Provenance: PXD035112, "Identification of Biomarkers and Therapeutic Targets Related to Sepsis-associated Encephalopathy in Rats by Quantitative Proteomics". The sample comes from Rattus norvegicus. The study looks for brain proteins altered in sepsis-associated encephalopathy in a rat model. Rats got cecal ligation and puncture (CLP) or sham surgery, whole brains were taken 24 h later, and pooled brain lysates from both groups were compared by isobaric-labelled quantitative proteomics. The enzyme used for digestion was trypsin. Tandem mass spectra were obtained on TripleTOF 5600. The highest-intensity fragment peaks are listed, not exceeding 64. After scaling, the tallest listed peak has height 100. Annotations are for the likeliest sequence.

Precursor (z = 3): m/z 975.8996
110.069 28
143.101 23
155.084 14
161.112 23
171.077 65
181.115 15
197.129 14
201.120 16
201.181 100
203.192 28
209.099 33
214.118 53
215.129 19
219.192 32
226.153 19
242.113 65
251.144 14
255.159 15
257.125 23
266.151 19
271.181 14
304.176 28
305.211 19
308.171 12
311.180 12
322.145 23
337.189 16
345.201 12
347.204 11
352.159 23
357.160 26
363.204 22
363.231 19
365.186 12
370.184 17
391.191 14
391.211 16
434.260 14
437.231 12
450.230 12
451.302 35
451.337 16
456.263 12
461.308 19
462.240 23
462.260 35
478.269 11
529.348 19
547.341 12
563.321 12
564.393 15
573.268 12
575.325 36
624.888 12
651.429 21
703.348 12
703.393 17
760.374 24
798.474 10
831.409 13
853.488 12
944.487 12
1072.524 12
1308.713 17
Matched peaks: y2 +LK[+304.2054] (564.393) | y3 +S (651.429) | y5 +SD (853.488) | y9 (1308.713) | b2 +[+42.0106]-AG (171.077) | b3 +A (242.113) | b8 (760.374) | b9 +A (831.409) | b10 +L (944.487) | b4-H2O (352.159) | a3 (214.118) | internal GAQ (257.125) | internal VHA (308.171) | internal PVC[+57.0215] (357.160) | internal PGVH (391.211) | internal PGVHAL (575.325) | H immonium (110.069) | cleaved tag (305.211)
Assignment: [+42.0106]-AGAQPGVHALQLK[+304.2054]PVC[+57.0215]VSDSLK[+304.2054]
Assignment confidence: 90%
PTMs: acetylation on the N-terminus, an iTRAQ 8-plex tag on K13, carbamidomethylation on C16 and an iTRAQ 8-plex tag on K22
Calculated mass: 2924.6367 Da
Precursor mass error: +13.7 ppm
Backbone bonds with an ion: 9 of 21
Protein: 1-phosphatidylinositol 4,5-bisphosphate phosphodiesterase beta-1 (Plcb1, P10687)
Organism: Rattus norvegicus
Observed mass: 2924.677 Da